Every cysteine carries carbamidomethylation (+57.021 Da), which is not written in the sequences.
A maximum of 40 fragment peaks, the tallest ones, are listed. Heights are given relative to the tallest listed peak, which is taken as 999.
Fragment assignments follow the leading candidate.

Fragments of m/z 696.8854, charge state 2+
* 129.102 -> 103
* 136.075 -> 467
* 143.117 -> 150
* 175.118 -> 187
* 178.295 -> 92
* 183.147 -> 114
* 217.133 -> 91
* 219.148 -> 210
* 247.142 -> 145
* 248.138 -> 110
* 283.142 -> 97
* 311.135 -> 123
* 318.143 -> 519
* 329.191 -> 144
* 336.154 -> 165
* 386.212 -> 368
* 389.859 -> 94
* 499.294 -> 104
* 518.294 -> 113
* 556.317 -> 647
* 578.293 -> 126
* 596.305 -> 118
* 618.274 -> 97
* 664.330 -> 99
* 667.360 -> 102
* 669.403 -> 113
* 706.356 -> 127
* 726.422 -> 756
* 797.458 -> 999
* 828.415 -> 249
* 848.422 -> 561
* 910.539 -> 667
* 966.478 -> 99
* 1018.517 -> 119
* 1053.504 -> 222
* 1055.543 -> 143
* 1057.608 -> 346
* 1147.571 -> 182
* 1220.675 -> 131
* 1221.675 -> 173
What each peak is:
- 175.118: y1
- 329.191: y3
- 386.212: y4
- 499.294: y5
- 556.317: y6
- 669.403: y7
- 726.422: y8
- 797.458: y9
- 910.539: y10
- 1057.608: y11
- 1220.675: y12
- 336.154: b3
- 596.305: b5
- 318.143: b3-H2O
- 578.293: b5-H2O
- 706.356: b7-H2O
- 283.142: internal-YF-CO
- 311.135: internal-YF
- 136.075: Y immonium
- 1221.675: y12 13C
Candidate: ATYFLAGLGLGPGR (prob. 99%)
PTMs: none; Error: +0.1 ppm; Backbone bonds with an ion: 11 of 13; Species: Homo sapiens; Observed mass: 1391.756 Da; Order not shown by the fragments: A1-T2, P12-G13

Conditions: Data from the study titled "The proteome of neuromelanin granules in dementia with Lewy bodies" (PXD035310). This sample is of Homo sapiens origin. Proteolytic enzyme: trypsin. Fragmentation: HCD; instrument: Orbitrap Fusion Lumos.